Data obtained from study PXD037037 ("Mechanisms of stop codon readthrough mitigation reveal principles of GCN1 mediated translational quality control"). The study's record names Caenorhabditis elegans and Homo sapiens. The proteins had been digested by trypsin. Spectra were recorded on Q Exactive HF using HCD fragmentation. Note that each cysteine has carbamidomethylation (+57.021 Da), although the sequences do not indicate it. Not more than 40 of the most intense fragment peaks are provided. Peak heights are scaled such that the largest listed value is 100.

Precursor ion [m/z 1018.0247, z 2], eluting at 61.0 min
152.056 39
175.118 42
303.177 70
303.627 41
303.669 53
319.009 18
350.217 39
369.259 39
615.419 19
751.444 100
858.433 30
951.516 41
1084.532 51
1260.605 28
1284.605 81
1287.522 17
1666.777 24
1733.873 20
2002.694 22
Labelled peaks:
| m/z | ion |
|---|---|
| 751.444 | b7 |
| 1284.605 | y11 |
| 303.177 | y2 |
| 1084.532 | y9 |
| 175.118 | y1 |
| 951.516 | b9 |
| 369.259 | b3 |
| 858.433 | y7 |
| 1666.777 | y15 |
Peptide matches:
#1 VLRPGLDAEPELSPEEQR, 0.90
Mods: none
Molecular formula: C87H143N25O31
Precursor error: -1.6 ppm
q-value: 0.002
Taxon: Homo sapiens
Precursor neutral mass: 2034.035 Da
Specificity: one end was not made by the enzyme
Order not fixed by the main ion series: V1-R3, P4-D7, A8-E9, P10-E11, L12-E16